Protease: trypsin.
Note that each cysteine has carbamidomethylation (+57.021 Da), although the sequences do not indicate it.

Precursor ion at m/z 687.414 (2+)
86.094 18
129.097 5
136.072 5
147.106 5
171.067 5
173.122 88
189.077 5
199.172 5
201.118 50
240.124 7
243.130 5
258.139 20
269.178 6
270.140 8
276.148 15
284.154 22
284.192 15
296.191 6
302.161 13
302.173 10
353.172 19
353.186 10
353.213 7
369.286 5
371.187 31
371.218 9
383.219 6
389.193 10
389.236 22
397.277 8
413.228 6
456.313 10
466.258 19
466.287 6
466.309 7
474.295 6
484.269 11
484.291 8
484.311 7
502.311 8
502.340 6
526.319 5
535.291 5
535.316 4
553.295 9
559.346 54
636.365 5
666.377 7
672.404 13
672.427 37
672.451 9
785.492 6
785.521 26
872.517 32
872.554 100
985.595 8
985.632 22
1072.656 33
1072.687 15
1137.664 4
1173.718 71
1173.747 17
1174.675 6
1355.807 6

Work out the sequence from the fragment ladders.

Precursor m/z = 687.414, charge = 2+, neutral mass = 1372.813 Da.

The y series goes from the C-terminus, and its starting value is water plus a proton (19.018):
y? 389.236: +370.218 = an open gap
y? 559.346: +170.110 = a gap that may be A + V, or G + L/I (this step gives no order)
y? 672.427: +113.081 = L/I
y? 785.521: +113.094 = L/I
y? 872.554: +87.033 = S
y? 985.632: +113.078 = L/I
y? 1072.656: +87.024 = S
y? 1173.718: +101.062 = T
Remainder from the last y ion to MH+: 200.10 = a gap that may be L/I + S, or T + V (this step gives no order)

Take a proton (1.007) as the start and read the b series from the N-terminus:
b? 302.173: +301.166 = an open gap
b? 872.517: +570.344 = an open gap
b? 985.595: +113.078 = L/I
From the last b ion to the whole peptide (MH+, less water): 370.22 = an open gap

Joining the ladders at b 872.517 and y 559.346: 57.04 = G

Partial sequence: [200.10 Da]TSLSLLGL[370.218 Da]. I and L are not distinguished.

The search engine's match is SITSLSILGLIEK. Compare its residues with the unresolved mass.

- SI: calculated 200.116, observed 200.10
- IEK: calculated 370.222, observed 370.218
Calculated mass 1372.818 Da; observed 1372.813 Da.

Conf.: 99%
Assigned peaks: 389.236 y3, 559.346 y5, 672.427 y6, 785.521 y7, 872.554 y8, 985.632 y9, 1072.656 y10, 1173.718 y11, 302.173 b3, 872.517 b9, 985.595 b10, 484.311 y4-H2O, 371.187 b4-H2O, 484.269 b5-H2O, 86.094 immonium L/I